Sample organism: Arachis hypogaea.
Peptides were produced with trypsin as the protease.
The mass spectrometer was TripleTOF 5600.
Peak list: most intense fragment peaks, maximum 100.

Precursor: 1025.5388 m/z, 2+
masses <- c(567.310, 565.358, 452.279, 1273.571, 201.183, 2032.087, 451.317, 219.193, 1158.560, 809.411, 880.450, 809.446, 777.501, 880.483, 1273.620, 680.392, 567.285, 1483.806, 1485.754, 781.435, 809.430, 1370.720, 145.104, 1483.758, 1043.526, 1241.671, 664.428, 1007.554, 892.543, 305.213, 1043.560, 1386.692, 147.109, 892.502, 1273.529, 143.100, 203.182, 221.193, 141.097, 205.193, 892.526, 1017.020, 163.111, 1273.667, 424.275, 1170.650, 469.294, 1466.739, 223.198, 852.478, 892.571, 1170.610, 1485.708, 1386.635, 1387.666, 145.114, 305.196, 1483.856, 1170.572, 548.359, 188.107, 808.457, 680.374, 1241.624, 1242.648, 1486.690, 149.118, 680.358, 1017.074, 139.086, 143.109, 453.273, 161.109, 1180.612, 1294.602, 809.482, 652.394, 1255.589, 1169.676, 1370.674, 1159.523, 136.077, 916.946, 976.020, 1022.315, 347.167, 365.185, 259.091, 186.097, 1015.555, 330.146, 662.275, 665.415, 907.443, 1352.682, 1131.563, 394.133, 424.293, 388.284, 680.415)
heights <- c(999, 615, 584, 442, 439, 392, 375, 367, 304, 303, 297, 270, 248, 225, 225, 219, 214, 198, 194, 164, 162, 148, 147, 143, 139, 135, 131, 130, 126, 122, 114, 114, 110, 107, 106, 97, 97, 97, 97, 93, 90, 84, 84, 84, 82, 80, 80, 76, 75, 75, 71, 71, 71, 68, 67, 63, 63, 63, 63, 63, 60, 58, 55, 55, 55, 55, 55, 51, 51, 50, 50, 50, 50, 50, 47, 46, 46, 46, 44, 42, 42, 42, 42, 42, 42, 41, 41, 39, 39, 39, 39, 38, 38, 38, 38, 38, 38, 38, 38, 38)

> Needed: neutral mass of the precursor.
2049.063 Da, obtained as 2 × (m/z − 1.00728).

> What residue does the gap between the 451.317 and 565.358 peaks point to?
Gap: 114.041 | Match: asparagine (N) | Residue mass: 114.043

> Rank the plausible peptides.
{"[+304.2054]-FDLEAYDDLVNK[+304.2054]": 0.99}

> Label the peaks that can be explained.
567.310  b2
565.358  y2
452.279  b1
1273.571  b8
451.317  y1
1158.560  b7
777.501  y4
880.483  b5
680.392  b3
1483.806  y10
1485.754  b10
781.435  a4
809.430  b4
1370.720  y9
1043.526  b6
1241.671  y8
664.428  y3
1007.554  y6
892.543  y5
305.213  intact tag
1386.692  b9
1017.020  precursor-NH3++
1170.650  y7
1466.739  y10-NH3
852.478  a5
652.394  a3
1255.589  b8-H2O
136.077  imm Y
1352.682  y9-H2O
424.293  a1

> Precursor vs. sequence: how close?
By calculation the m/z is 1025.5513, which means an error of -12.2 ppm.

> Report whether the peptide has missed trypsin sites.
None present.

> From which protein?
4-hydroxy-tetrahydrodipicolinate synthase (Ahy_B08g089121, A0A444XWV8), residues 103 to 114 (other genes whose proteins hold it: 3).